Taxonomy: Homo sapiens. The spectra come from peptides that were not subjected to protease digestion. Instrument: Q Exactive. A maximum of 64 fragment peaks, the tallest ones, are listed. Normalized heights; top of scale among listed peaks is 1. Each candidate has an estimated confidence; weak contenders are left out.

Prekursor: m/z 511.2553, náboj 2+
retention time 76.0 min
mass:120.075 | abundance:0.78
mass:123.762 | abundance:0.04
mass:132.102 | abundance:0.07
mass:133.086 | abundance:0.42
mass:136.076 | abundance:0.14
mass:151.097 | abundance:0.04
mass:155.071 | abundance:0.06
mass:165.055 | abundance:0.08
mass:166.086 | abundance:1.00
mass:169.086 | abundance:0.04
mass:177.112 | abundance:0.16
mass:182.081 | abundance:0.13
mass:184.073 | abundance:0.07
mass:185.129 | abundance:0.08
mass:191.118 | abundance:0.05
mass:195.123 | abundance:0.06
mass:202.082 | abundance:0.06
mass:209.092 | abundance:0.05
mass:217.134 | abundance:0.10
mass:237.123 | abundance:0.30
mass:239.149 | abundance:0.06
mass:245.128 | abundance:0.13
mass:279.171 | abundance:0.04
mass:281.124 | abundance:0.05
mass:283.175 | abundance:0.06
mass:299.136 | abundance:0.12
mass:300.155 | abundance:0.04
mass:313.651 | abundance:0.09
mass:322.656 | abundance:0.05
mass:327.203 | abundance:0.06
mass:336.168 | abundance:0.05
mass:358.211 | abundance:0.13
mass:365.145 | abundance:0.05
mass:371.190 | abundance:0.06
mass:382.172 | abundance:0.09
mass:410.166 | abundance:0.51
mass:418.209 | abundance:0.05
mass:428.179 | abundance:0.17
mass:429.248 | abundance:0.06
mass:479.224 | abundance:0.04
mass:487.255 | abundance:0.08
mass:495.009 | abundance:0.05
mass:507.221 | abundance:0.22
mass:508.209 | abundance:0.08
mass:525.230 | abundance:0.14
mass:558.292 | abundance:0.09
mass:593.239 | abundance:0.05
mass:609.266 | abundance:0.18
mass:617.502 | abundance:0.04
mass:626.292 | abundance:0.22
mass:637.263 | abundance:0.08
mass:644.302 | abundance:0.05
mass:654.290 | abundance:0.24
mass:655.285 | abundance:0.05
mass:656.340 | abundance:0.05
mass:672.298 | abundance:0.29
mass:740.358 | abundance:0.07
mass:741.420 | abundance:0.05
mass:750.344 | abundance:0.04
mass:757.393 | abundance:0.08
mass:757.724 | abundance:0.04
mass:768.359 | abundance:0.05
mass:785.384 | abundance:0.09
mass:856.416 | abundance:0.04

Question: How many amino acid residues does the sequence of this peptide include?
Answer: It contains 9 residues.

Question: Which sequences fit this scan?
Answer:
1) EPSNPFLAF: 99%

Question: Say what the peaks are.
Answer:
166.086,y1+
184.073,internal-SN-H2O
185.129,internal-LA
202.082,internal-SN
209.092,b2-H2O+
217.134,internal-PF-CO
237.123,y2+
245.128,internal-PF
281.124,internal-PSN-H2O
299.136,internal-PSN
358.211,internal-PFL
410.166,b4-H2O+
428.179,b4+
429.248,internal-PFLA
507.221,b5-H2O+
508.209,b5-NH3+
525.230,b5+
644.302,a6+
654.290,b6-H2O+
656.340,internal-PSNPFL
672.298,b6+
768.359,b7-NH3+
785.384,b7+
856.416,b8+